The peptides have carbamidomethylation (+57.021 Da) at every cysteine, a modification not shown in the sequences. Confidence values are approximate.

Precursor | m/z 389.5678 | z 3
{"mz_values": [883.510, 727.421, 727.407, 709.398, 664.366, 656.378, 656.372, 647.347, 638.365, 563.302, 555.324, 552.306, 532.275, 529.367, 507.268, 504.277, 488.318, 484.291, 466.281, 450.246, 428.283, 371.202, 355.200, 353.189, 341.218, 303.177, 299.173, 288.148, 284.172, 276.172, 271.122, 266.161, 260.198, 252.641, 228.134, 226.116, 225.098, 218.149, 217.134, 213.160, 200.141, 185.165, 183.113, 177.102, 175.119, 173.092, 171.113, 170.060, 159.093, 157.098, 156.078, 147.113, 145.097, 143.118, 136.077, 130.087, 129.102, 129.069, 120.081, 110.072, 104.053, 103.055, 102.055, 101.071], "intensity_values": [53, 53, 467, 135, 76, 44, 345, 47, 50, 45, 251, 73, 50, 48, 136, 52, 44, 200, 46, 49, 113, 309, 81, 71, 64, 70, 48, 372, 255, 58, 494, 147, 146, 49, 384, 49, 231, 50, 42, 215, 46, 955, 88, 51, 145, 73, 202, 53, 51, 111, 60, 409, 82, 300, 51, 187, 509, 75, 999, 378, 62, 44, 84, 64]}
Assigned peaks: 185.165 a2, 129.102 y1-H2O, 727.407 y7, 147.113 y1, 228.134 int. VAG, 110.072 imm(H), 656.372 y6, 371.202 y3, 143.118 int. VA-CO, 284.172 y2, 555.324 y5, 225.098 int. SH, 213.160 b2, 171.113 int. VA, 484.291 y4, 130.087 y1-NH3, 266.161 y2-H2O, 709.398 y7-H2O, 157.098 int. GV, 145.097 int. AT-CO, 355.200 y7-H2O²⁺, 173.092 int. AT, 353.189 y3-H2O, 341.218 b4, 177.102 y3-H2O²⁺, 638.365 y6-H2O, 299.173 int. AGVA, 466.281 y4-H2O
Suggested sequence: LVAGVATALSHK 99%
Monoisotopic mass: 1165.6819 Da | Precursor mass error: -0.3 ppm | Matched intensity: 62%

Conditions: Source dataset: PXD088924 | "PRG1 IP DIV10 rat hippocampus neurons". Species: Rattus norvegicus. Sample conditions: material: primary hippocampal neurons, immunoprecipitate; time: 10 days in vitro. The protease used was trypsin. Acquired on Q Exactive HF-X. Fragments with a clear isotope pattern were recalculated as singly charged ions.